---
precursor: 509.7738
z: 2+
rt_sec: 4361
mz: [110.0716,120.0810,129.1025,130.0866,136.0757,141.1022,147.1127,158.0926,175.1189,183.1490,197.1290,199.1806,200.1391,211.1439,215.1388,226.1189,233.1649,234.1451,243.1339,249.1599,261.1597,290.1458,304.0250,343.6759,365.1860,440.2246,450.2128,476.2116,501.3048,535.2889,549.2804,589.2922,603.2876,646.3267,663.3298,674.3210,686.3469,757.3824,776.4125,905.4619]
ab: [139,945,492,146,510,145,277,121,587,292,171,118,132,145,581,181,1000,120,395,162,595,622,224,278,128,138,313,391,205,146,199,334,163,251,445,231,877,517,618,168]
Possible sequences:
1. LELNVSGMR (0.98)
Modifications: none
Molecular formula: C42H75N13O14S
Bonds covered: 5 of 8
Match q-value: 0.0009
Protein: COP-associated protein (copP, A0AAI8QHZ1)
Location: 3-11
Interpreted peaks:
y1 175.12
y4 450.21
y5 549.28
y6 663.33
y7 776.41
b2 243.13
y1-NH3 158.09
a2 215.14
Another precursor seems to contribute: FLAPIADDR (2+, m/z 509.27): b2 261.16, y2 290.15, y4 476.21, y5 589.29, y6 686.35, y7 757.38

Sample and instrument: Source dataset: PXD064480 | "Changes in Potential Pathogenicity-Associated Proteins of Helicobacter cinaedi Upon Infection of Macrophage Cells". Organism: Helicobacter cinaedi CCUG 18818 = ATCC BAA-847. Proteome of Helicobacter cinaedi strain BAA-847 was profiled under standard culture conditions and after 24 h infection of M1-type macrophages derived from donor blood, to find proteins linked to pathogenicity and foam cell formation. Experimental condition: strain: ATCC BAA-847. The protease here was trypsin. Data were collected on Q Exactive HF.